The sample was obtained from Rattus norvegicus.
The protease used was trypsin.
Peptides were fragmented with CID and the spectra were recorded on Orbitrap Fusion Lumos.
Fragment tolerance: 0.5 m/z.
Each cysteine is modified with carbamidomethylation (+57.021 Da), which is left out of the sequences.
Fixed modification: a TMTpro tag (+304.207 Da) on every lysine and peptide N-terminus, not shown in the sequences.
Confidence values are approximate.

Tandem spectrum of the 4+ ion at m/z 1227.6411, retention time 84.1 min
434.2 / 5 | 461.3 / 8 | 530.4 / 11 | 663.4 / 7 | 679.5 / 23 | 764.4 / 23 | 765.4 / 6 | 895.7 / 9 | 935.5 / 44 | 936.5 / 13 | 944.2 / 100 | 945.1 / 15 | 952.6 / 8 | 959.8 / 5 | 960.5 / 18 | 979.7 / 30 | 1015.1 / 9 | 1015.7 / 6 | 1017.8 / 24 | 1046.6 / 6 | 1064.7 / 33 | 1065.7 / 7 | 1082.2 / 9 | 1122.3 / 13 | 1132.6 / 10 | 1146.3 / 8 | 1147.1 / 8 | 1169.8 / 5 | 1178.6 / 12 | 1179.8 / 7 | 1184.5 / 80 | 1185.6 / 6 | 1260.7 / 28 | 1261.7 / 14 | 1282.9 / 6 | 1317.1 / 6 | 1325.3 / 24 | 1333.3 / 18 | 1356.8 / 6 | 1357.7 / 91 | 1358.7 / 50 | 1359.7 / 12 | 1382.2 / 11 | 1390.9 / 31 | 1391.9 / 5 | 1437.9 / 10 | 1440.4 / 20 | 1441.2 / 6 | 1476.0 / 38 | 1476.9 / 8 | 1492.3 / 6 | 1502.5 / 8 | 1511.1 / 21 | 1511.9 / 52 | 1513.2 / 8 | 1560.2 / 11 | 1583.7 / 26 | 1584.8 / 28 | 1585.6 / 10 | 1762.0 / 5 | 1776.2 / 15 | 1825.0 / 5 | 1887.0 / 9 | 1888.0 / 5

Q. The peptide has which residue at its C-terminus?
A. Lysine, i.e. K.

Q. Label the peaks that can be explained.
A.
m/z 935.5: y_5
m/z 1887.0: y_11
m/z 944.2: y_11²⁺
m/z 979.7: y_12²⁺ +A
m/z 1015.1: y_13²⁺ +A
m/z 1122.3: y_15²⁺ +DV
m/z 1437.9: y_20²⁺
m/z 1492.3: y_32³⁺
m/z 434.2: b_1 +E
m/z 663.4: b_3 +TQ
m/z 764.4: b_4 +T
m/z 960.5: b_6 +PV
m/z 1132.6: b_8 +TA
m/z 1017.8: b_13²⁺
m/z 1082.2: b_14²⁺ +E
m/z 1333.3: b_18²⁺
m/z 1390.9: b_19²⁺ +D
m/z 1440.4: b_20²⁺ +V
m/z 1476.0: b_21²⁺ +A
m/z 1511.1: b_22²⁺ +A
m/z 1325.3: b_28³⁺
m/z 1046.6: y_6-H2O
m/z 1502.5: b_22-H2O²⁺
m/z 1762.0: a_11
m/z 679.5: y_9²⁺ or b_10²⁺
m/z 895.7: b_11²⁺ or y_10²⁺
m/z 1064.7: y_6 or y_14²⁺
m/z 1184.5: y_23³⁺ or b_24³⁺
m/z 1260.7: y_8 or b_9
m/z 1357.7: y_9 or b_10
m/z 1560.2: y_22²⁺ or b_23²⁺
m/z 1776.2: y_23²⁺ or b_24²⁺
m/z 765.4: b_4 isotope
m/z 936.5: y_5 isotope
m/z 1888.0: y_11 isotope

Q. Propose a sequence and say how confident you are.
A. ETQTPVTAQPKEDEEEEDDVAAPKPPVEPEEEK
Match confidence: 99%

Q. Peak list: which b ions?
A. b1, b3, b4, b6, b8, b13, b14, b18, b19, b20, b21, b22 and b28.

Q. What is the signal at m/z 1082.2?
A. Ion: b_14²⁺. m/z: 1082.2. Corresponds to the first 14 residues (ETQTPVTAQPKEDE), charge 2+.

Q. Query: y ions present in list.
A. y5, y11, y12, y13, y15, y20 and y32.

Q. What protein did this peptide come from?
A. Cytoplasmic dynein 1 intermediate chain 2 (Dync1i2, Q62871), residues 159 to 191.